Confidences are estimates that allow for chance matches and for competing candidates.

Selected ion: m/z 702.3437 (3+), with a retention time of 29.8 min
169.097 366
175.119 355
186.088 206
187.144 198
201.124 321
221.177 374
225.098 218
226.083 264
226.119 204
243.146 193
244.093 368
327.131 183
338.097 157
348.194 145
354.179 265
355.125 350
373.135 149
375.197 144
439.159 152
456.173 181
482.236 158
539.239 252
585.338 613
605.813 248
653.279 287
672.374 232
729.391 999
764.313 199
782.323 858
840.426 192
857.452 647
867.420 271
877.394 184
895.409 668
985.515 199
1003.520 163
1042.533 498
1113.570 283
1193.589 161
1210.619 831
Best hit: HSWGANELPAGQQGSPLAER (prob. 0.99)
Modifications: none | Formula: C90H137N29O30 | Monoisotopic mass: 2104.0086 Da | Intensity explained: 78% | Bonds covered: 14 of 19 | Protein match: Inner membrane complex protein 18 (BN1205_050520, A0A0F7UNW4) | Position in protein: 10-29 | Observed mass: 2104.009 Da
Matched peaks:
169.097,internal PA
175.119,y1
186.088,internal AN
225.098,b2
226.083,internal NE-H2O
226.119,internal PAG
244.093,internal NE
354.179,internal PAGQ
375.197,y3
482.236,internal PAGQQ
539.239,b5
585.338,y5
605.813,y12 2+
653.279,b6
672.374,y6
729.391,y7
764.313,b7-H2O
782.323,b7
840.426,y8-NH3
857.452,y8
877.394,b8-H2O
895.409,b8
985.515,y9
1042.533,y10
1113.570,y11
1193.589,y12-NH3
1210.619,y12

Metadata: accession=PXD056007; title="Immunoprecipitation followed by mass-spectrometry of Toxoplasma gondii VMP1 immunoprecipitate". The sample was prepared from Toxoplasma gondii RH. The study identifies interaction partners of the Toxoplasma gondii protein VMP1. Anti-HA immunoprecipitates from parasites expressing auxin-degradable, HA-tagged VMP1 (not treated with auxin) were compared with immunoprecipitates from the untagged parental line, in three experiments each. Conditions of this sample: strain: RH TIR1; material: tachyzoites grown in human foreskin fibroblasts; genotype: VMP1 auxin-inducible degron, HA-tagged; treatment: no auxin (IAA); time: 48 h post-infection; extract: anti-HA immunoprecipitate. Protease used: trypsin. Spectra were recorded on Q Exactive HF using HCD fragmentation.